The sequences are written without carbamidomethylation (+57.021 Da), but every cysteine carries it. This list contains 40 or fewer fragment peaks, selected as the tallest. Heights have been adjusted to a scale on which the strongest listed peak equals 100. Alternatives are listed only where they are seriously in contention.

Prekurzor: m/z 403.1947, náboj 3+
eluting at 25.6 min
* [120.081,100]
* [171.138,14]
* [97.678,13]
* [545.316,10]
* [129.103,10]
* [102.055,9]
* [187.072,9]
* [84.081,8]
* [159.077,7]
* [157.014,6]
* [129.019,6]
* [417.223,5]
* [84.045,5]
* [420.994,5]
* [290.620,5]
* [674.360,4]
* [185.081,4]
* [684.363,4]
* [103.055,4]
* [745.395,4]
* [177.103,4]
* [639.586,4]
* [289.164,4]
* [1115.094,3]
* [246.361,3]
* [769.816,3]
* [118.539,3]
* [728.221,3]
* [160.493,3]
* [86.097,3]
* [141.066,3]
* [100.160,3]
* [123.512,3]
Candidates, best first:
- FGEEAEKQNR (confidence 99%)
Modifications: none | Elemental formula: C50H78N16O19 | Precursor mass error: -0.5 ppm | Cleavages seen: 5 of 9 | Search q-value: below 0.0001 | From protein: Fungal lipase-type domain-containing protein (LtaPh_3521900, A0A640KYU5) | Residues the ladder does not order: F1-E4, N9-R10
Assignments:
immonium F: 120.081
y4: 545.316
immonium E: 102.055
int. GE: 187.072
immonium K-17: 84.081
int. GE-28: 159.077
y3: 417.223
immonium E-18: 84.045
y5: 674.360
y6: 745.395
a2: 177.103
y2: 289.164

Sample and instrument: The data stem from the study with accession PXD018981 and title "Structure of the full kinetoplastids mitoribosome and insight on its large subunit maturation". Organisms in this study: Leishmania tarentolae and Trypanosoma cruzi cruzi. Peptides were produced with trypsin as the protease. Measured on Q Exactive (HCD).